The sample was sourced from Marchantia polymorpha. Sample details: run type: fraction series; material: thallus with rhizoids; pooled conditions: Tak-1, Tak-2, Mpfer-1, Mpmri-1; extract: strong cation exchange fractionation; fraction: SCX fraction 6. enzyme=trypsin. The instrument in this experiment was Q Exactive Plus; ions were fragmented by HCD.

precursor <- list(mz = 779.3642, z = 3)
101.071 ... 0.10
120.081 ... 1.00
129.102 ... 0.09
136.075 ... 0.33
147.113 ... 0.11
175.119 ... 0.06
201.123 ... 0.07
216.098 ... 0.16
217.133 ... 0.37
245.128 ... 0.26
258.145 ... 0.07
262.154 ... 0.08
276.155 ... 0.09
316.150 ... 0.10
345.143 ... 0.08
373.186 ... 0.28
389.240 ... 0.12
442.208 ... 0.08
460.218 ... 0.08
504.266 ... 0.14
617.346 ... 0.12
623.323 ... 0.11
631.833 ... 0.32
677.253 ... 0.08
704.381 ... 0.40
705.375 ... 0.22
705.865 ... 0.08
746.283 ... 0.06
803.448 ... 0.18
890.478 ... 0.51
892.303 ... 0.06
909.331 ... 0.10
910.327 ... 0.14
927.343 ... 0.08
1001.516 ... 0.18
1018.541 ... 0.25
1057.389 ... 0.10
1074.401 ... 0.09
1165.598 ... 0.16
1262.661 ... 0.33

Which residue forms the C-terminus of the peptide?
Lysine [K].

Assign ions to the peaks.
147.113 y1, 276.155 y2, 389.240 y3, 504.266 y4, 617.346 y5, 704.381 y6, 803.448 y7, 890.478 y8, 1018.541 y9, 1165.598 y10, 1262.661 y11, 631.833 y11 2+, 705.375 y12 2+, 216.098 b2, 345.143 b3, 677.253 b6, 927.343 b8, 1074.401 b9, 129.102 y1-H2O, 258.145 y2-H2O, 1001.516 y9-NH3, 623.323 y11-NH3 2+, 746.283 b7-H2O, 909.331 b8-H2O, 910.327 b8-NH3, 1057.389 b9-NH3, 201.123 int. SL, 217.133 int. FP-CO, 245.128 int. FP, 316.150 int. SLD, 373.186 int. PFQ, 460.218 int. PFQS, 101.071 imm. Q, 120.081 imm. F, 136.075 imm. Y

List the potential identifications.
TNESNMSYFPFQSVSLDIEK 99%

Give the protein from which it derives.
DNA-directed RNA polymerase subunit alpha (rpoA, P06270), residues 244 to 263.